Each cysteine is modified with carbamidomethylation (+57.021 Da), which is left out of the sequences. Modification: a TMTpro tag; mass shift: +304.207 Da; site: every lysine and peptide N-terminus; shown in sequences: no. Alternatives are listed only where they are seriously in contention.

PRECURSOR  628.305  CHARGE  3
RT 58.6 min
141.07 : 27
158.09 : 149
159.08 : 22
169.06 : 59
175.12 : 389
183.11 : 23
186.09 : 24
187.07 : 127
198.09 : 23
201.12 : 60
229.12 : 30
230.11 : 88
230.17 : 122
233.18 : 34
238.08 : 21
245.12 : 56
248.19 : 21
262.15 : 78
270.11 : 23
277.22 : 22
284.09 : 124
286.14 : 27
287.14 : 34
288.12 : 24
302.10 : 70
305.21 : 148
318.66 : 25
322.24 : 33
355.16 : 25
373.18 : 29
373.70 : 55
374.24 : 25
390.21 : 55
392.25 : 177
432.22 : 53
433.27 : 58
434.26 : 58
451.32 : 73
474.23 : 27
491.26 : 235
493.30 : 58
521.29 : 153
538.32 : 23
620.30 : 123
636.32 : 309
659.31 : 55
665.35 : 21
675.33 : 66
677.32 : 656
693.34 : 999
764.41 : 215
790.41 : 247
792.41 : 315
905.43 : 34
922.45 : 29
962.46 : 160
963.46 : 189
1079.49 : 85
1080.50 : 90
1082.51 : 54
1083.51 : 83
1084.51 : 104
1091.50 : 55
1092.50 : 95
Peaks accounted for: 158.09 -> y1-NH3 | 159.08 -> int. EG-CO | 169.06 -> int. EG-H2O | 175.12 -> y1 | 187.07 -> int. EG | 201.12 -> int. VE-CO | 229.12 -> int. VE | 230.11 -> int. TQ | 245.12 -> y2-NH3 | 262.15 -> y2 | 270.11 -> int. GET-H2O | 284.09 -> int. EDG-H2O | 286.14 -> int. GVE | 288.12 -> int. GET | 302.10 -> int. EDG | 305.21 -> cleaved tag | 373.18 -> y3-NH3 | 390.21 -> y3 | 392.25 -> b1 | 474.23 -> y4-NH3 | 491.26 -> y4 | 493.30 -> a2 | 521.29 -> b2 | 620.30 -> y5 | 636.32 -> b3 | 659.31 -> y6-H2O | 665.35 -> a4 | 675.33 -> b4-H2O | 677.32 -> y6 | 693.34 -> b4 | 764.41 -> a5 | 790.41 -> y7 | 792.41 -> b5 | 905.43 -> y8 | 962.46 -> y9 | 963.46 -> y9 iso1 | 1091.50 -> y10
What it could be: {"SEDGVEGDLGETQSR": 0.99}
Formula: C69[13C]7H124N20[15N]2O33
Theoretical neutral mass: 1881.8877 Da
Matched intensity: 81%
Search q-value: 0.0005
Protein match: AHNAK nucleoprotein (Ahnak, A0ABK0LFP9)
Protein's organism: Rattus norvegicus
Measured neutral mass: 1881.893 Da

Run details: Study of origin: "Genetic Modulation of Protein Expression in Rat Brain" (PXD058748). Sample: Rattus norvegicus. Recorded for this sample: material: whole brain. The proteins were cleaved with trypsin. Measured on Orbitrap Fusion (HCD).